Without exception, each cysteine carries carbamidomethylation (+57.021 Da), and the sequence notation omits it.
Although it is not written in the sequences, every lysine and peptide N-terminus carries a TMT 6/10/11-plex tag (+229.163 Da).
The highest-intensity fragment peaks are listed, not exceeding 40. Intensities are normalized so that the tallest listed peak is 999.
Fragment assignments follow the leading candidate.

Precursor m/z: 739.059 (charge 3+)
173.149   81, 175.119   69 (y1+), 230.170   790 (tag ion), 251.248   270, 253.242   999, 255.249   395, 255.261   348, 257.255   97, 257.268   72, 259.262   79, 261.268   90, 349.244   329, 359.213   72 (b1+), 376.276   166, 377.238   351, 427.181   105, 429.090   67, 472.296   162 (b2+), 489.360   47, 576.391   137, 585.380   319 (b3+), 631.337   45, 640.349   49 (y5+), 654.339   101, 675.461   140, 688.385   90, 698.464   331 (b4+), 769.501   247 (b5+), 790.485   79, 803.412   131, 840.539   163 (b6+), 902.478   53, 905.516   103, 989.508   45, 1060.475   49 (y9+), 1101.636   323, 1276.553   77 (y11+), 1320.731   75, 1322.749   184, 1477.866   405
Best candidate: EILLAAVSEDSSMSQIHR, probability 0.99
PTMs: only the fixed ones; Formula: C91[13C]4H160N25[15N]O32S; Calculated mass: 2214.1517 Da; Intensity explained: 30%; Measured neutral mass: 2214.155 Da; Stretches of unproven order: S8-E9, D10-M13, S14-H17

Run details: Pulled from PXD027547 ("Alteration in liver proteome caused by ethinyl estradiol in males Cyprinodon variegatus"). Sample species: Cyprinodon variegatus. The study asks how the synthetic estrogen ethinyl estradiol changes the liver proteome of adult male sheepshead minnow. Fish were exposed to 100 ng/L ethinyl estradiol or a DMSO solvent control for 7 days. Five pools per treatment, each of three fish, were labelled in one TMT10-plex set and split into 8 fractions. Sample details: run type: fraction series; material: liver; sex: male; TMT mix: 5 ethinyl estradiol 100 ng/L pools and 5 solvent control (DMSO) pools; time: 7 days exposure. The proteins were cleaved with trypsin. Data acquired on LTQ Orbitrap Elite.